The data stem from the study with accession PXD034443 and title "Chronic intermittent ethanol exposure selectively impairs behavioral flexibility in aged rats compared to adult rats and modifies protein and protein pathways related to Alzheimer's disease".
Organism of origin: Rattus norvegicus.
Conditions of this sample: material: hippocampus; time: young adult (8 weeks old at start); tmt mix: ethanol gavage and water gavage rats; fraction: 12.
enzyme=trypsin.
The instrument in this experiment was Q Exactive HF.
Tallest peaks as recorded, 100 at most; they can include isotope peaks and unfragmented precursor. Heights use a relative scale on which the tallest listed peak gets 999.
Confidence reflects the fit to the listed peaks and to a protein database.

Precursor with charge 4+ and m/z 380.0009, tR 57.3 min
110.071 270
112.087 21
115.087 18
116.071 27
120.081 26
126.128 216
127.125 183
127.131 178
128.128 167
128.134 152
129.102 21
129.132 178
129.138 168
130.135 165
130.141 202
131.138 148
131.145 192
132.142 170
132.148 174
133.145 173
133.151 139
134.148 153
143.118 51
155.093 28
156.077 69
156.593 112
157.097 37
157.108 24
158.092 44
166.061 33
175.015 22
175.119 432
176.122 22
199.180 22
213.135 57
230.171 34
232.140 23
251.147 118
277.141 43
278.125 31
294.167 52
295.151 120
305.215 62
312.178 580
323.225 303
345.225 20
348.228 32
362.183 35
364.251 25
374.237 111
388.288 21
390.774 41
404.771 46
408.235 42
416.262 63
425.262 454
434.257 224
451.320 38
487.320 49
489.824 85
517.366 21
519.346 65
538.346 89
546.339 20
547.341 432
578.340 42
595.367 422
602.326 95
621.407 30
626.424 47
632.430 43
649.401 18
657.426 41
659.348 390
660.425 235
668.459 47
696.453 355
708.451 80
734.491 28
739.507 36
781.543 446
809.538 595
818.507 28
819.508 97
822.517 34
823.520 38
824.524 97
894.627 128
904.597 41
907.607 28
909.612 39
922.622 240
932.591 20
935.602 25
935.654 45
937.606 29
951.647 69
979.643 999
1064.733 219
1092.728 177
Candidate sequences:
1. (tmtpro)-EK(tmtpro)LLLHR, probability 75%
2. something unlisted, probability 25%
Precursor neutral mass: 1515.974 Da
Fragment assignments: y1+ at 175.119, y2+ at 312.178, y2++ at 156.593, y3+ at 425.262, y3++ at 213.135, y4+ at 538.346, b1+ at 434.257, b3+ at 979.643, b4+ at 1092.728, y1-H2O+ at 157.108, y1-NH3+ at 158.092, y2-H2O+ at 294.167, y2-NH3+ at 295.151, y3-NH3+ at 408.235, a3+ at 951.647, a4+ at 1064.733, H immonium at 110.071, R-NH3 immonium at 112.087, cleaved tag at 305.215, tag reporter at 126.128, tag reporter at 127.125, tag reporter at 127.131, tag reporter at 128.128, tag reporter at 128.134, tag reporter at 129.132, tag reporter at 129.138, tag reporter at 130.135, tag reporter at 130.141, tag reporter at 131.138, tag reporter at 131.145, tag reporter at 132.142, tag reporter at 132.148, tag reporter at 133.145, tag reporter at 133.151, tag reporter at 134.148, y1+ isotope at 176.122